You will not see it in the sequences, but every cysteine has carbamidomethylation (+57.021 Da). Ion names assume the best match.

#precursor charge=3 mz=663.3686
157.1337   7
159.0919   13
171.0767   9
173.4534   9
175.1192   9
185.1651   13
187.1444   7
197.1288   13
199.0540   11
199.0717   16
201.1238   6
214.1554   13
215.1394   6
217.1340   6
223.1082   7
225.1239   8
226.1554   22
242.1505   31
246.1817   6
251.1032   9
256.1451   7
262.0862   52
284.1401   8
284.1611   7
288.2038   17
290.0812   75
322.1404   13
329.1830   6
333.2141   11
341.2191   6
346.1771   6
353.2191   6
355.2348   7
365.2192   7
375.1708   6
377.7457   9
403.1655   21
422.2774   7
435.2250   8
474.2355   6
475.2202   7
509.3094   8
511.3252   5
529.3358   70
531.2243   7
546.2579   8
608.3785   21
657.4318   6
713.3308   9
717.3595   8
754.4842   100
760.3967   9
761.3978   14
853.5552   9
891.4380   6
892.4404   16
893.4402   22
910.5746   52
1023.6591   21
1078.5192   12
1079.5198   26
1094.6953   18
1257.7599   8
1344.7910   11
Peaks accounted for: [(246.18, "y2"), (333.21, "y3"), (529.34, "y5"), (657.43, "y6"), (754.48, "y7"), (377.75, "y7 2+"), (853.56, "y8"), (910.57, "y9"), (1023.66, "y10"), (1094.70, "y11"), (1257.76, "y12"), (1344.79, "y13"), (290.08, "b2"), (403.17, "b3"), (531.22, "b4"), (1078.52, "b9"), (511.33, "y5-H2O"), (713.33, "b6-H2O"), (262.09, "a2"), (375.17, "a3"), (197.13, "internal-VP"), (201.12, "internal-LS"), (214.16, "internal-IQ-CO"), (223.11, "internal-SY-CO"), (226.16, "internal-PK"), (242.15, "internal-IQ"), (251.10, "internal-SY"), (284.16, "internal-PVS"), (322.14, "internal-SYA"), (329.18, "internal-QLS"), (341.22, "internal-AIGV"), (355.23, "internal-IQL"), (422.28, "internal-VPKP"), (435.23, "internal-LSYA"), (509.31, "internal-PKPVS"), (608.38, "internal-PKPVSV")]
Peptide matches:
* CEIQLSYAIGVPKPVSVK [99%]
Mods: only the fixed ones
Theoretical neutral mass: 1987.0812 Da
Precursor error: +1.4 ppm
Share of listed intensity explained: 71%
Protein: S-adenosylmethionine synthase (metK, Q8RGE5)
Residues: 291-308
Precursor neutral mass: 1987.084 Da

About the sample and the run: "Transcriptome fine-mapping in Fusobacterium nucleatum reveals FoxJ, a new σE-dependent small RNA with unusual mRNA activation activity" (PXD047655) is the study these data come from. The sample derives from Fusobacterium nucleatum subsp. nucleatum ATCC 23726. Sample details: strain: ATCC 23726; material: cells; genome: NZ_CP028109.1. Digestion: trypsin. The mass spectrometer used was Orbitrap Fusion, with HCD as the fragmentation method.